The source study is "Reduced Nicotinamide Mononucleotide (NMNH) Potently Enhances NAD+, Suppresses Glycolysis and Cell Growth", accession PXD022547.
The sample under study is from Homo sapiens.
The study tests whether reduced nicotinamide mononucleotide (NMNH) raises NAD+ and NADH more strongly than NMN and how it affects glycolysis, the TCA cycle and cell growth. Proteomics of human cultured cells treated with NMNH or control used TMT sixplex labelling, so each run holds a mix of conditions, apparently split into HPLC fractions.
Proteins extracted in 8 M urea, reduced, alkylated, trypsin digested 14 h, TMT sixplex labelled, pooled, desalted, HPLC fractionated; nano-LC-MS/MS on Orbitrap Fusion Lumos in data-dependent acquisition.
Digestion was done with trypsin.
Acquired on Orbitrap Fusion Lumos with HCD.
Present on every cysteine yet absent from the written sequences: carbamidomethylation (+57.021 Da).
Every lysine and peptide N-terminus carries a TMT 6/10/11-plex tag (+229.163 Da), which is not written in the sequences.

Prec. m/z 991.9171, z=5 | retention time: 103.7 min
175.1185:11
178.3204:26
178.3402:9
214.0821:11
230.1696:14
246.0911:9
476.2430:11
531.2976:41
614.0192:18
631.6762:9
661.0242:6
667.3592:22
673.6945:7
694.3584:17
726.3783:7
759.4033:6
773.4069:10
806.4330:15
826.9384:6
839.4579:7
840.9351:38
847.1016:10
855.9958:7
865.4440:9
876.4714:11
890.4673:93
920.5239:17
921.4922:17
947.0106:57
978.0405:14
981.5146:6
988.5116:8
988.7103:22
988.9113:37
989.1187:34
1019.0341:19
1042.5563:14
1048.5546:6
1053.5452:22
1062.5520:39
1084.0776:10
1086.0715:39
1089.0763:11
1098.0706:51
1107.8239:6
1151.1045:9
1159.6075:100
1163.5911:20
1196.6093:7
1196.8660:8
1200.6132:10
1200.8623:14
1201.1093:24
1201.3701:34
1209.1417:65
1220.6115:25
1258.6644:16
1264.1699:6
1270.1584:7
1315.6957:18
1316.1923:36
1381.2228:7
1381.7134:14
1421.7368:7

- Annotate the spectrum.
  175.1185 y(1) +R, 476.2430 y(4) +EAT, 865.4440 y(7) +FLE, 855.9958 y(10)²⁺ +MKK, 920.5239 y(11)²⁺ +E, 614.0192 y(11)³⁺, 978.0405 y(12)²⁺ +D, 1042.5563 y(13)²⁺ +E, 1086.0715 y(14)²⁺ +S, 1159.6075 y(15)²⁺ +F, 773.4069 y(15)³⁺, 1209.1417 y(16)²⁺ +V, 806.4330 y(16)³⁺, 1258.6644 y(17)²⁺ +V, 839.4579 y(17)³⁺, 1315.6957 y(18)²⁺ +N, 1381.2228 y(19)²⁺ +M, 531.2976 b(3) +SVD, 694.3584 b(4) +Y, 667.3592 b(9)²⁺, 759.4033 b(11)²⁺ +PS, 840.9351 b(12)²⁺ +Y, 890.4673 b(13)²⁺ +V, 947.0106 b(14)²⁺ +L, 1019.0341 b(16)²⁺ +SG, 1062.5520 b(17)²⁺ +S, 1098.0706 b(18)²⁺ +A, 1163.5911 b(19)²⁺ +M, 1220.6115 b(20)²⁺ +N, 1270.1584 b(21)²⁺ +V, 1151.1045 y(15)-NH3²⁺, 981.5146 b(15)-H2O²⁺, 1053.5452 b(17)-H2O²⁺, 1089.0763 b(18)-H2O²⁺, 988.5116 parent-NH3⁵⁺, 246.0911 int. MN, 230.1696 tag ion, 988.7103 parent-NH3⁵⁺ iso1, 988.9113 parent-NH3⁵⁺ iso2, 989.1187 parent-NH3⁵⁺ iso3, 1316.1923 y(18)²⁺ iso1, 1381.7134 y(19)²⁺ iso1

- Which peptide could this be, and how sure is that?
  SVDYPCLLRPSYVLSGSAMNVVFSEDEMKKFLEEATR (99%)

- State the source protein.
  Carbamoyl-phosphate synthase [ammonia], mitochondrial (CPS1, P31327), residues 1121 to 1157.